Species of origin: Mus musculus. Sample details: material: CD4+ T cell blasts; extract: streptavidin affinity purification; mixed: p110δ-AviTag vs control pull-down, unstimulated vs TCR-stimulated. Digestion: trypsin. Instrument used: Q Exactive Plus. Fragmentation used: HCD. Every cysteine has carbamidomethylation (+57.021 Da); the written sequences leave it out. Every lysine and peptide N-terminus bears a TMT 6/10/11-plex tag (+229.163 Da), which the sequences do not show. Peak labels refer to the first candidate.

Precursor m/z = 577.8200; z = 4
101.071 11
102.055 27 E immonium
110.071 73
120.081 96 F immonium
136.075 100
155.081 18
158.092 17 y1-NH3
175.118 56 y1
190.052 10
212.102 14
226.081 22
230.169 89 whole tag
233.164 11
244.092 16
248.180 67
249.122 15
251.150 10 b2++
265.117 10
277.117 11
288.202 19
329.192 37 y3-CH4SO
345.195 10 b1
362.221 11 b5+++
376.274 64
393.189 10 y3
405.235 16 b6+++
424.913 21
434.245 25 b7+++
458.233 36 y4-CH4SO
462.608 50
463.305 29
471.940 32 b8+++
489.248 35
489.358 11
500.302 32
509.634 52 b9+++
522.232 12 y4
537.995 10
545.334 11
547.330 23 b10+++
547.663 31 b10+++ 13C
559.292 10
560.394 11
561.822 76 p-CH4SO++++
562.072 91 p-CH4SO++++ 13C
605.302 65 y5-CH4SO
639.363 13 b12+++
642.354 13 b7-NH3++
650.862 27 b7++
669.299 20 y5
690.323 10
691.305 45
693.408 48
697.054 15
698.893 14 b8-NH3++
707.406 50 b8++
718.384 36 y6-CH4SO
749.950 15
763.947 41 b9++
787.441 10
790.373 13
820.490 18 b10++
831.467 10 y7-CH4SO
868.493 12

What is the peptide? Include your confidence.
  DRPKEESLLLFEAM[Oxidation]R, 99%

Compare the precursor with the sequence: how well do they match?
Expected m/z 577.8238; deviation -6.6 ppm.

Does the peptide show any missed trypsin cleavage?
Missed after K4; count 1.

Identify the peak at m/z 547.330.
m/z 547.330, ion b10+++, the first 10 residues (DRPKEESLLL), charge 3+.

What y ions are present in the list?
y1, y3, y4 and y5.